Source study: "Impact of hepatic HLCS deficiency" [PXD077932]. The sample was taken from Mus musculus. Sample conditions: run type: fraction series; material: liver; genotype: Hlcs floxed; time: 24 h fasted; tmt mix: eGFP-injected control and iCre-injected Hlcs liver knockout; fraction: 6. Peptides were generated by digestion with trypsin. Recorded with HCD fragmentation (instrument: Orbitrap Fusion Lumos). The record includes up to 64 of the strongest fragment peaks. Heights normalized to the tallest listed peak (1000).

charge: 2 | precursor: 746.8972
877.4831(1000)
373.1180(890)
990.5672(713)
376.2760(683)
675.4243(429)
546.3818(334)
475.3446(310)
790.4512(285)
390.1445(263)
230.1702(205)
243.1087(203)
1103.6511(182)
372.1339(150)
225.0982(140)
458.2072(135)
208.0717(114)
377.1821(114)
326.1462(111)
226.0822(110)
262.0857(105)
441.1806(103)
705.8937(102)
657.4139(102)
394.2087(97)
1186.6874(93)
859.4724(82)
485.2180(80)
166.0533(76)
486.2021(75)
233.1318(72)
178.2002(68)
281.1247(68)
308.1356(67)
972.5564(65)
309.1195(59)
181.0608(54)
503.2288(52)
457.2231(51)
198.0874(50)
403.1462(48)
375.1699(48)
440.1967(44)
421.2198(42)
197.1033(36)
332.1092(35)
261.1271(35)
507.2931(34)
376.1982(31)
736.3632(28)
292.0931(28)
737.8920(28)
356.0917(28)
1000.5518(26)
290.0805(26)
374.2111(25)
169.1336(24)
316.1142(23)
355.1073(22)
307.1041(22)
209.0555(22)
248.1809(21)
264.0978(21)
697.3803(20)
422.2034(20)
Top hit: QNM[Oxidation]ILSDEAVK[TMT6plex], probability 99%
Chemical formula: C60[13C]4H110N15[15N]O22S; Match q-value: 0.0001; From protein: Transport and Golgi organization protein 1 homolog (Mia3, Q8BI84); Taxon: Mus musculus; Order taken from the database: Q1-N2
Peak identities:
- 225.0982: b2-H2O
- 226.0822: b2-NH3
- 230.1702: tag ion
- 233.1318: int. M[Oxidation]I-CO
- 243.1087: b2
- 261.1271: int. M[Oxidation]I
- 262.0857: int. NM[Oxidation]
- 316.1142: int. DEA
- 326.1462: b3-CH4SO
- 332.1092: int. SDE
- 372.1339: b3-H2O
- 373.1180: b3-NH3
- 374.2111: int. M[Oxidation]IL
- 375.1699: int. NM[Oxidation]I
- 376.2760: y1
- 390.1445: b3
- 403.1462: int. SDEA
- 475.3446: y2
- 485.2180: b4-H2O
- 486.2021: b4-NH3
- 503.2288: b4
- 546.3818: y3
- 657.4139: y4-H2O
- 675.4243: y4
- 737.8920: parent-H2O^2+
- 790.4512: y5
- 859.4724: y6-H2O
- 877.4831: y6
- 972.5564: y7-H2O
- 990.5672: y7
- 1103.6511: y8
- 1186.6874: y9-CH4SO